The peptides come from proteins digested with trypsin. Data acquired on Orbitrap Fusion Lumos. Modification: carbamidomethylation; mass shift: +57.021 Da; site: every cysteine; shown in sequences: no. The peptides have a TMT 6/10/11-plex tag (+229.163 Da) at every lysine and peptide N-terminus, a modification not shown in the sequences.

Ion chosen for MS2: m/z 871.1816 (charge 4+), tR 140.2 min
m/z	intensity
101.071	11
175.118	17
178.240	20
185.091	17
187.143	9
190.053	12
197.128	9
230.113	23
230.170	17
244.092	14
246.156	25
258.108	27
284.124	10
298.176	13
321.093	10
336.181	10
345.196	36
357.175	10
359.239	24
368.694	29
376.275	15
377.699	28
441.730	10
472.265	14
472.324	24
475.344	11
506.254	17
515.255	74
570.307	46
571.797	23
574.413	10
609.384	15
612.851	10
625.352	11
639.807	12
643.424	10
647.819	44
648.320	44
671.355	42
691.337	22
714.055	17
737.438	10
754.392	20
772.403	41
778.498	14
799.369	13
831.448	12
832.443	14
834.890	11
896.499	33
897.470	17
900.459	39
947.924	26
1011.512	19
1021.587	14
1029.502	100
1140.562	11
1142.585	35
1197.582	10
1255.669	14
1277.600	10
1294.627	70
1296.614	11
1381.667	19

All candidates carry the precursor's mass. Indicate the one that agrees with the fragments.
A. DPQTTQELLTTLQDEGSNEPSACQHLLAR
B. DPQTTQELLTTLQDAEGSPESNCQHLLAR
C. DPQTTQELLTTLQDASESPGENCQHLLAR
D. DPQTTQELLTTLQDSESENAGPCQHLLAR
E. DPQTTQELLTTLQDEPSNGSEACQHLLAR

C; DPQTTQELLTTLQDASESPGENCQHLLAR.

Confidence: 0.99
Explained peaks: imm(Q) 101.071, y1 175.118, internal-SP 185.091, internal-QT 230.113, cleaved tag 230.170, internal-QD 244.092, y2 246.156, internal-QE 258.108, internal-PGE 284.124, b1 345.196, internal-LQD 357.175, y3 359.239, y4 472.324, b3 570.307, y5 609.384, y11^2 647.819, y11^2 13C 648.320, b4 671.355, y12^2 691.337, y6 737.438, b5-18 754.392, b5 772.403, y14^2 799.369, y15^2 834.890, y7 897.470, b6 900.459, y17-17^2 947.924, y8 1011.512, b7 1029.502, y9 1140.562, b8 1142.585, y10 1197.582, b9 1255.669, y11-17 1277.600, y11 1294.627, y12 1381.667